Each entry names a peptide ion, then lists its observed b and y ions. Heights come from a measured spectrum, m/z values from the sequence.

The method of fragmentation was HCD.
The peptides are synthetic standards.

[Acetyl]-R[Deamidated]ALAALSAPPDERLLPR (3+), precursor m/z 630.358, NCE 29
200.103,25(b1)  271.140,32(b2)  384.224,15(b3)  392.245,11(y6++)  455.261,16(b4)  526.298,15(b5)
546.812,46(y9++)  582.330,35(y10++)  625.846,72(y11++)  682.388,65(y12++)  717.907,69(y13++)  753.425,91(y14++)
809.967,39(y15++)  845.486,100(y16++)

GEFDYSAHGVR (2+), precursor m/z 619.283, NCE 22
175.119,11(y1)  187.071,24(b2)  274.187,3(y2)  331.209,23(y3)  334.140,9(b3)  395.204,11(y7++)
449.167,15(b4)  452.717,15(y8++)  468.268,22(y4)  526.251,100(y9++)  539.305,17(y5)  590.773,7(y10++)
612.230,11(b5)  626.337,49(y6)  699.262,4(b6)  770.299,3(b7)  789.400,29(y7)  904.427,26(y8)
907.358,11(b8)  964.380,3(b9)  1051.496,15(y9)  1063.448,7(b10)

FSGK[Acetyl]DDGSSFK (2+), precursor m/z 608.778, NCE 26
147.113,9(y1)  235.108,35(b2)  294.181,7(y2)  381.213,8(y3)  462.235,11(b4)  463.217,13(y8++)
468.245,4(y4)  491.727,35(y9++)  525.267,17(y5)  535.243,40(y10++)  577.262,8(b5)  640.294,20(y6)
692.289,4(b6)  755.321,77(y7)  836.342,1(b8)  925.426,17(y8)  982.448,100(y9)  1069.480,50(y10)

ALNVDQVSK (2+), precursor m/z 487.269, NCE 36
147.113,18(y1)  185.128,64(b2)  234.145,68(y2)  299.171,27(b3)  333.213,44(y3)  395.209,4(y7++)
461.272,38(y4)  576.299,88(y5)  675.367,45(y6)  789.410,100(y7)  902.494,3(y8)

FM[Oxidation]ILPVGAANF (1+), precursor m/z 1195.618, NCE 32
280.129,7(y2)  295.111,100(b2)  351.166,4(y3)  408.195,88(b3)  422.203,3(y4)  479.225,7(y5)
521.279,13(b4)  578.293,3(y6)  618.332,3(b5)  675.346,57(y7)  717.400,2(b6)  788.430,6(y8)
845.459,2(b8)  916.496,1(b9)

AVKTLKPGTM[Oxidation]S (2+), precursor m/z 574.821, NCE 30
106.050,3(y1)  171.113,16(b2)  253.085,5(y2)  299.208,10(b3)  400.255,15(b4)  489.768,100(y9++)
508.207,72(y5)  513.340,10(b5)  522.299,7(b10++)  539.302,9(y10++)  636.302,22(y6)  641.434,6(b6)
749.386,25(y7)  850.434,72(y8)  896.556,3(b9)  978.529,30(y9)

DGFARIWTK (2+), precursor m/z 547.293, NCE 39
147.113,100(y1)  173.056,12(b2)  248.160,63(y2)  320.124,17(b3)  387.735,3(y6++)  391.161,4(b4)
423.716,2(b7++)  434.240,20(y3)  461.269,11(y7++)  489.780,37(y8++)  547.262,69(b5)  660.346,46(b6)
703.425,26(y5)  774.462,52(y6)  846.426,42(b7)  921.531,15(y7)  947.473,15(b8)  978.552,6(y8)

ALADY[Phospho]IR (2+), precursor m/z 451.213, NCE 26
175.119,2(y1)  185.128,26(b2)  256.166,2(b3)  288.203,2(y2)  359.152,6(y5++)  415.694,6(y6++)
531.233,8(y3)  646.260,22(y4)  717.297,100(y5)  830.381,2(y6)

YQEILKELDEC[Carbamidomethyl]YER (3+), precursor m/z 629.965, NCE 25
175.119,2(y1)  292.129,27(b2)  421.172,8(b3)  452.742,1(b7++)  467.225,4(y3)  534.256,2(b4)
566.798,2(b9++)  621.277,11(y9++)  627.255,6(y4)  647.340,1(b5)  677.819,18(y10++)  734.361,18(y11++)
756.298,9(y5)  798.882,100(y12++)  862.912,10(y13++)  871.325,9(y6)  904.477,2(b7)  984.409,5(y7)
1113.452,7(y8)  1241.547,2(y9)